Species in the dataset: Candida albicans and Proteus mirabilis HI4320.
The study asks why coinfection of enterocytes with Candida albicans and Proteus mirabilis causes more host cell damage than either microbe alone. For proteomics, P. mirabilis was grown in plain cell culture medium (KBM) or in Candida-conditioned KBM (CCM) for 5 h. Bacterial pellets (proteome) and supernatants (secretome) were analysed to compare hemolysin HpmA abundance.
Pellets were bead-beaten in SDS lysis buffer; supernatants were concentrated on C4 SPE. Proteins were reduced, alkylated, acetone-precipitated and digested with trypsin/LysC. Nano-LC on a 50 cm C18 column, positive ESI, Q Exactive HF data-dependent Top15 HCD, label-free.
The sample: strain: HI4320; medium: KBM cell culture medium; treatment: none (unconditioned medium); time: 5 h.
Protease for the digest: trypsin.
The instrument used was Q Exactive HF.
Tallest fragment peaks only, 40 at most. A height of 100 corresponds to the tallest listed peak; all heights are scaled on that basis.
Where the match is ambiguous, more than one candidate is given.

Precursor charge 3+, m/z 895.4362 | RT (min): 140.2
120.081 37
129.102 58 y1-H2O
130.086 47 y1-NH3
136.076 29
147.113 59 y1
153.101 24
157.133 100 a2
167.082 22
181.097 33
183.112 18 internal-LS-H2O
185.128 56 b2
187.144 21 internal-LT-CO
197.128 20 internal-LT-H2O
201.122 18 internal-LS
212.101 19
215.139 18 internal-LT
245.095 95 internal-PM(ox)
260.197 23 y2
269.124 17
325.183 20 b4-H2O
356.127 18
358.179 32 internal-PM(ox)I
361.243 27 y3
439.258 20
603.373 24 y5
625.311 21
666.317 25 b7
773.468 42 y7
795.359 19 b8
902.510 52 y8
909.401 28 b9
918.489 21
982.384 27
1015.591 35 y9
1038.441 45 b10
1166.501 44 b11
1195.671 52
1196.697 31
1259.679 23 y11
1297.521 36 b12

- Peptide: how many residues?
  A total of 24 residues.

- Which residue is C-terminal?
  Lysine, written K.

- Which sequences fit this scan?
  ALSAADHENEQMQPM(ox)IEGLELTLK
Posterior probability: 98%

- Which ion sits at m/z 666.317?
  For m/z 666.317, the assignment is b7: the first 7 residues (ALSAADH), charge 1+.